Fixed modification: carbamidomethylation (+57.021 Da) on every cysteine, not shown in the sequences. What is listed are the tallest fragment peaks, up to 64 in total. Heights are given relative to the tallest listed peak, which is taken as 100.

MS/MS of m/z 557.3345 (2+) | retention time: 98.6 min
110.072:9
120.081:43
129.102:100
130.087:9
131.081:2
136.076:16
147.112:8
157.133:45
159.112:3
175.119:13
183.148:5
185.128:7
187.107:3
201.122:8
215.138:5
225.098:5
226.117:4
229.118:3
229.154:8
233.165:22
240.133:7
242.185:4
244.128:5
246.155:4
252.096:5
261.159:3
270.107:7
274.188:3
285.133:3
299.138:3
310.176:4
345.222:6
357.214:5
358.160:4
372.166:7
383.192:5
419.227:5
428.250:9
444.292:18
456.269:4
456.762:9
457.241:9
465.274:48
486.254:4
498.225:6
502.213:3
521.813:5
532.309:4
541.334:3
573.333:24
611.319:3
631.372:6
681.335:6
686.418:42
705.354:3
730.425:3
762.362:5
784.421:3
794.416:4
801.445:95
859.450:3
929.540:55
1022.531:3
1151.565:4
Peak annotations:
| m/z | ion |
|---|---|
| 175.12 | y1 +R |
| 246.16 | y2 +A |
| 345.22 | y3 +V |
| 444.29 | y4 +V |
| 573.33 | y5 +E |
| 686.42 | y6 +L |
| 801.45 | y7 +D |
| 929.54 | y8 +K |
| 465.27 | y8^2 |
| 521.81 | y9^2 +I |
| 185.13 | b2 +AI |
| 428.25 | b4 +KD |
| 541.33 | b5 +L |
| 784.42 | y7-NH3 |
| 456.27 | y8-H2O^2 |
| 456.76 | y8-NH3^2 |
| 157.13 | a2 |
| 201.12 | internal DL-CO |
| 229.12 | internal DL |
| 242.19 | internal IK |
| 244.13 | internal KD |
| 357.21 | internal IKD |
| 358.16 | internal DLE |
| 486.25 | internal KDLE |
First choice: AIKDLEVVAR
Assignment confidence: very strong, 99%
Modifications: none | Precursor mass error: -0.8 ppm | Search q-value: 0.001 | Precursor neutral mass: 1112.654 Da

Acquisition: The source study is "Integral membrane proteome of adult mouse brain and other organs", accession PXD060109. Species: Mus musculus. Sample conditions: genotype: wild type; material: forebrain; extract: integral membrane fraction (carbonate-extracted); time: adult. The proteins had been digested by trypsin.